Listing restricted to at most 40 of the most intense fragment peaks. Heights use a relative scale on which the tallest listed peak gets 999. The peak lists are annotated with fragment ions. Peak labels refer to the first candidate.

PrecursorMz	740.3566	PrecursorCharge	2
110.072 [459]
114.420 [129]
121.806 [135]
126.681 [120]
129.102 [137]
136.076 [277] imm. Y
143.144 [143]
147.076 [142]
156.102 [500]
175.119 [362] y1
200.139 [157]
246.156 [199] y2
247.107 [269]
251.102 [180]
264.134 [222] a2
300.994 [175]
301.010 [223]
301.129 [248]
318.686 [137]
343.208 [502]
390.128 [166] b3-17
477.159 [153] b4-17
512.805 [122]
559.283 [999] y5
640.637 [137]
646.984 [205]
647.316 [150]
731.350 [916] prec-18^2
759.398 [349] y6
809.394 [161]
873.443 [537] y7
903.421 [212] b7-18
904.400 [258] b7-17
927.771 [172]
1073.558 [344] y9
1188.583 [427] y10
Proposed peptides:
  QYDSLNK[Lactyl]PSEAR	90%
Modified residues: lactylation on K7
Formula: C62H98N18O24
Theoretical neutral mass: 1478.7001 Da
Precursor error: -1.0 ppm
Share of listed intensity explained: 54%
Backbone bonds with an ion: 7 of 11
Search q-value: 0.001
From protein: UTP--glucose-1-phosphate uridylyltransferase (LOC113216006, A0A9C6XQA2)
Protein positions: 91-102
Measured neutral mass: 1478.699 Da
Order not shown by the fragments: Q1-Y2, S4-L5, P8-E10

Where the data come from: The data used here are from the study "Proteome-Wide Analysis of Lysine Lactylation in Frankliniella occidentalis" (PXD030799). Biological source: Frankliniella sp. BIOUG14947-G11. Experimental condition: material: whole insect; extract: anti-lactyllysine immunoaffinity enrichment. The proteins underwent trypsin digestion. Spectra were recorded on Q Exactive HF using HCD fragmentation.